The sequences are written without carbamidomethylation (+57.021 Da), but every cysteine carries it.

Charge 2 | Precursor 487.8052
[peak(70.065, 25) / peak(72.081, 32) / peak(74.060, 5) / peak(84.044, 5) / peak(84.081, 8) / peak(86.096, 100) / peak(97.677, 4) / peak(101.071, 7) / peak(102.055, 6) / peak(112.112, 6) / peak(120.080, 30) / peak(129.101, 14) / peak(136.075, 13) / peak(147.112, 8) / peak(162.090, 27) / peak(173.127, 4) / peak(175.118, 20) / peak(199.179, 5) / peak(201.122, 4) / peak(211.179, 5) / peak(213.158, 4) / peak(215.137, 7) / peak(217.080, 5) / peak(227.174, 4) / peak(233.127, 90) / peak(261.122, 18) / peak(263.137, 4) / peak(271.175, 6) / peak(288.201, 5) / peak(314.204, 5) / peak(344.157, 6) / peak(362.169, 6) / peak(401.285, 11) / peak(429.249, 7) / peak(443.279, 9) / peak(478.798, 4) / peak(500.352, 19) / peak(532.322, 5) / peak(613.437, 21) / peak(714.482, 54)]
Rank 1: [+26.0157]-AYTLVLLR [80%] or none of these [20%]
Observed mass: 973.596 Da
Assigned peaks:
imm(L/I) 86.10
a2+ 233.13
y6+ 714.48
imm(V) 72.08
a1+ 70.07
y5+ 613.44
y1+ 175.12
y4+ 500.35
b2+ 261.12
imm(Y) 136.08
y3+ 401.29
int TL 215.14
b3-H2O+ 344.16
b3+ 362.17
y2-NH3+ 271.18
y2+ 288.20
imm(T) 74.06
int LL-CO 199.18
int TLV 314.20
int LL 227.17
int LV 213.16
p-H2O++ 478.80

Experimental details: Digestion protease: trypsin. Precursors were fragmented using HCD; instrument: Q Exactive Plus.